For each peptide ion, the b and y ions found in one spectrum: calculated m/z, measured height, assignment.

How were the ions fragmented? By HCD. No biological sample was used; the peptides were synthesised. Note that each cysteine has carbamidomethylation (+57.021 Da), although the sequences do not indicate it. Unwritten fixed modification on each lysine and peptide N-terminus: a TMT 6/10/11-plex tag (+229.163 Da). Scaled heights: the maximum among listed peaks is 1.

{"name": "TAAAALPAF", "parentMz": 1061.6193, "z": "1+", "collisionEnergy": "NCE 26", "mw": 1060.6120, "msms": [[331.218, 0.01, "b1"], [334.176, 0.02, "y3"], [402.255, 0.02, "b2"], [473.292, 0.05, "b3"], [544.329, 0.10, "b4"], [615.366, 0.41, "b5"], [728.450, 1.00, "b6"], [825.503, 0.01, "b7"], [896.540, 0.07, "b8"]]}

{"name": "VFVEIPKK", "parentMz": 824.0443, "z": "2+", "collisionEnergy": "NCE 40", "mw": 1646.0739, "msms": [[329.239, 0.88, "b1"], [376.276, 0.43, "y1"], [472.339, 0.04, "y4++"], [476.307, 0.79, "b2"], [575.375, 0.44, "b3"], [586.394, 0.03, "y6++"], [636.410, 0.01, "b7++"], [659.929, 0.01, "y7++"], [704.418, 0.98, "b4"], [733.534, 0.10, "y2"], [817.502, 0.17, "b5"], [830.586, 1.00, "y3"], [914.555, 0.02, "b6"], [943.670, 0.17, "y4"], [1072.713, 0.07, "y5"], [1171.781, 0.05, "y6"], [1318.850, 0.08, "y7"]]}

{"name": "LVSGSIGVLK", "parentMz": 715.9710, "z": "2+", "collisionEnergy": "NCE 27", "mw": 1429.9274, "msms": [[343.254, 0.96, "b1"], [376.276, 0.73, "y1"], [442.323, 1.00, "b2"], [489.360, 0.39, "y2"], [529.355, 0.34, "b3"], [544.847, 0.05, "y9++"], [586.376, 0.17, "b4"], [645.450, 0.78, "y4"], [673.408, 0.31, "b5"], [758.534, 0.24, "y5"], [786.492, 0.46, "b6"], [843.514, 0.19, "b7"], [845.566, 0.13, "y6"], [902.587, 0.28, "y7"], [942.582, 0.36, "b8"], [989.619, 0.79, "y8"], [1055.666, 0.32, "b9"], [1088.688, 0.70, "y9"]]}

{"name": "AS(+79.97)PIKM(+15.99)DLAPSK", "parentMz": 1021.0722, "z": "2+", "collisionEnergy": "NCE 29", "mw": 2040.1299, "msms": [[301.207, 0.13, "b1"], [376.276, 0.21, "y1"], [463.308, 0.04, "y2"], [468.206, 0.32, "b2"], [560.361, 1.00, "y3"], [631.398, 0.16, "y4"], [649.335, 0.05, "b7++"], [678.343, 0.07, "b4"], [741.396, 0.11, "b9++"], [744.482, 0.47, "y5"], [787.473, 0.52, "y10++"], [833.438, 0.18, "b11++"], [859.509, 0.10, "y6"], [870.972, 0.04, "y11++"], [1006.544, 0.08, "y7"], [1035.600, 0.08, "b5"], [1297.663, 0.08, "b7"], [1481.784, 0.09, "b9"], [1573.939, 0.20, "y10"]]}

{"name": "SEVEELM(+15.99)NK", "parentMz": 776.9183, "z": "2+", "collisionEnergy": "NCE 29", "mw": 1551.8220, "msms": [[446.245, 1.00, "b2"], [545.313, 0.50, "b3"], [674.356, 1.00, "b4"], [750.438, 0.50, "y4"], [803.398, 1.00, "b5"], [879.481, 0.50, "y5"], [916.482, 0.50, "b6"]]}

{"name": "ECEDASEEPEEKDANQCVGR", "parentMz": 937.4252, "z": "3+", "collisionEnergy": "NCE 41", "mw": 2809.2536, "msms": [[175.119, 0.28, "y1"], [232.140, 0.14, "y2"], [359.213, 0.49, "b1"], [491.239, 0.28, "y4"], [519.243, 0.24, "b2"], [619.298, 0.12, "y5"], [638.835, 0.18, "y9++"], [648.286, 0.25, "b3"], [703.356, 0.08, "y10++"], [733.341, 0.12, "y6"], [763.313, 1.00, "b4"], [804.378, 1.00, "y7"], [816.404, 0.36, "y12++"], [834.350, 0.35, "b5"], [880.925, 0.05, "y13++"], [919.405, 0.18, "y8"], [921.382, 0.24, "b6"], [1003.949, 0.13, "b13++"], [1024.481, 0.08, "y16++"], [1050.425, 0.28, "b7"], [1096.489, 0.04, "b15++"], [1179.467, 0.26, "b8"], [1226.531, 0.05, "y19++"]]}

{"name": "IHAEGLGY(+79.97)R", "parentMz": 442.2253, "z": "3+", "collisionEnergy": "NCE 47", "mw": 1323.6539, "msms": [[175.119, 0.20, "y1"], [240.660, 0.29, "b2++"], [276.179, 0.02, "b3++"], [340.700, 0.02, "b4++"], [343.254, 1.00, "b1"], [369.211, 0.02, "b5++"], [418.149, 0.04, "y2"], [475.170, 0.22, "y3"], [480.313, 0.29, "b2"], [551.350, 0.03, "b3"], [588.254, 0.05, "y4"], [645.276, 0.12, "y5"], [845.355, 0.01, "y7"]]}

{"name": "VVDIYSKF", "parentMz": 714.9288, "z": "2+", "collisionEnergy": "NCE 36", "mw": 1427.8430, "msms": [[329.239, 0.54, "b1"], [428.307, 0.21, "b2"], [523.344, 0.15, "y2"], [543.334, 1.00, "b3"], [610.376, 0.27, "y3"], [632.389, 0.13, "b7++"], [656.418, 0.26, "b4"], [773.440, 0.25, "y4"], [819.481, 0.17, "b5"], [886.524, 0.29, "y5"], [906.513, 0.07, "b6"], [1001.551, 0.18, "y6"], [1100.619, 0.26, "y7"]]}

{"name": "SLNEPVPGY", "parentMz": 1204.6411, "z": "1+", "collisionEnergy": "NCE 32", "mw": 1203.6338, "msms": [[317.202, 0.16, "b1"], [336.155, 0.28, "y3"], [430.286, 0.20, "b2"], [532.277, 0.02, "y5"], [544.329, 0.42, "b3"], [673.372, 1.00, "b4"], [770.425, 0.76, "b5"], [869.493, 0.85, "b6"], [966.546, 0.01, "b7"], [1023.567, 0.05, "b8"]]}

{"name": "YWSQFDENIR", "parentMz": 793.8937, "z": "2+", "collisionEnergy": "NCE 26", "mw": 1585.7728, "msms": [[175.119, 0.02, "y1"], [393.234, 0.03, "b1"], [402.246, 0.01, "y3"], [531.289, 0.06, "y4"], [579.313, 0.02, "b2"], [794.403, 1.00, "b4"], [1008.474, 0.02, "y8"], [1056.499, 0.06, "b6"], [1185.541, 0.02, "b7"], [1194.554, 0.03, "y9"], [1299.584, 0.02, "b8"]]}

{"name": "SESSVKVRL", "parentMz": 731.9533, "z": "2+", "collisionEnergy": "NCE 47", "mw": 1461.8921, "msms": [[288.203, 0.27, "y2"], [317.202, 0.74, "b1"], [387.271, 0.20, "y3"], [446.245, 0.77, "b2"], [509.335, 0.04, "y7++"], [533.277, 0.50, "b3"], [538.821, 0.28, "b6++"], [588.355, 0.17, "b7++"], [620.309, 1.00, "b4"], [666.406, 0.07, "b8++"], [719.377, 0.51, "b5"], [744.529, 0.10, "y4"], [843.598, 0.10, "y5"], [930.630, 0.10, "y6"], [1017.662, 0.27, "y7"], [1076.635, 0.05, "b6"], [1146.704, 0.16, "y8"]]}

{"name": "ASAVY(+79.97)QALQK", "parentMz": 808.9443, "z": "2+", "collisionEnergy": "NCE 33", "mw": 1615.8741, "msms": [[301.207, 0.76, "b1"], [376.276, 1.00, "y1"], [388.239, 0.56, "b2"], [459.276, 0.63, "b3"], [504.334, 0.67, "y2"], [558.345, 0.50, "b4"], [617.418, 0.33, "y3"], [658.844, 0.01, "y9++"], [688.456, 0.30, "y4"], [801.375, 0.23, "b5"], [816.514, 0.24, "y5"], [929.433, 0.20, "b6"], [1000.470, 0.24, "b7"], [1059.544, 0.22, "y6"], [1113.554, 0.22, "b8"], [1158.612, 0.16, "y7"], [1229.649, 0.14, "y8"], [1241.613, 0.16, "b9"], [1316.681, 0.23, "y9"]]}

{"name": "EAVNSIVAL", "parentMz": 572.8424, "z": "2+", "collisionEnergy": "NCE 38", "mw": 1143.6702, "msms": [[132.102, 0.11, "y1"], [203.139, 0.18, "y2"], [302.207, 0.02, "y3"], [359.213, 0.04, "b1"], [430.250, 0.11, "b2"], [529.318, 0.25, "b3"], [643.361, 0.35, "b4"], [730.393, 1.00, "b5"], [843.477, 0.40, "b6"], [942.546, 0.07, "b7"]]}